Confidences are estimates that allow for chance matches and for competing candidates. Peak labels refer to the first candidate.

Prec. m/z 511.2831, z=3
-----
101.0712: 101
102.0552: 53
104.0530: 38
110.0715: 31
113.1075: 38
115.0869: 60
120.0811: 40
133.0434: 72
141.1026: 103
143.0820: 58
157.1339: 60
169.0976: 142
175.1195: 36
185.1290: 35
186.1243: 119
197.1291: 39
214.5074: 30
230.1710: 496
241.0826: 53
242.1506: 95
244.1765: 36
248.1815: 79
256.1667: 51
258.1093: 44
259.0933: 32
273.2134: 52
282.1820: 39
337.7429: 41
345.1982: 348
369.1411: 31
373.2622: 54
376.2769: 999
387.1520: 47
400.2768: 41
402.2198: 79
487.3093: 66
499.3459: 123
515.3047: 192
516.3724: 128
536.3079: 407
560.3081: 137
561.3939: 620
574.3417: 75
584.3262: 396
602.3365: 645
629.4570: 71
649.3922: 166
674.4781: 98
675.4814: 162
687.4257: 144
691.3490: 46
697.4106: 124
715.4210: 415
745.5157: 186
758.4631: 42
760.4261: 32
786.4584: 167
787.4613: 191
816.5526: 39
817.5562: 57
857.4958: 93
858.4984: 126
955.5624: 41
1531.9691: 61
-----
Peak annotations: 376.28 = y1 +K(tmt) | 536.31 = y2 +C(cam) | 649.39 = y3 +L | 143.08 = b2 +AA | 256.17 = b3 +L | 760.43 = y4-NH3 | 115.09 = a2 | 369.14 = internal QEE-H2O | 387.15 = internal QEE | 101.07 = Imm-Q | 102.06 = Imm-E | 133.04 = Imm-C(cam) | 230.17 = whole tag
Plausible peptides:
1) AALQEELQLC(cam)K(tmt) (99%)
Modifications: carbamidomethylation on C10 and a TMT 6/10/11-plex tag on K11; Molecular formula: C63[13C]4H115N16[15N]O21S; Calculated mass: 1530.8279 Da; Mass error: -0.3 ppm; Share of listed intensity explained: 30%; Backbone bonds with an ion: 5 of 10; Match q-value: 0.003; Protein: Fatty acid synthase (FASN, P49327); Location: 1132-1142; Protein's organism: Homo sapiens; Neutral mass: 1530.827 Da

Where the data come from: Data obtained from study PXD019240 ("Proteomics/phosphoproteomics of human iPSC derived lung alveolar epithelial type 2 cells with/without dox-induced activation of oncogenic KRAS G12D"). The sample analysed here came from Homo sapiens. Conditions of this sample: strain: iPSC line with NKX2-1 GFP and SFTPC tdTomato reporters; material: iPSC-derived alveolar epithelial type 2 cells; genotype: doxycycline-inducible KRAS G12D in AAVS1; extract: whole proteome; tmt mix: doxycycline vs vehicle. For digestion, trypsin was used. Acquisition was done on Q Exactive HF-X. Processing: isotope clusters collapsed and converted to charge 1; other peaks left as measured.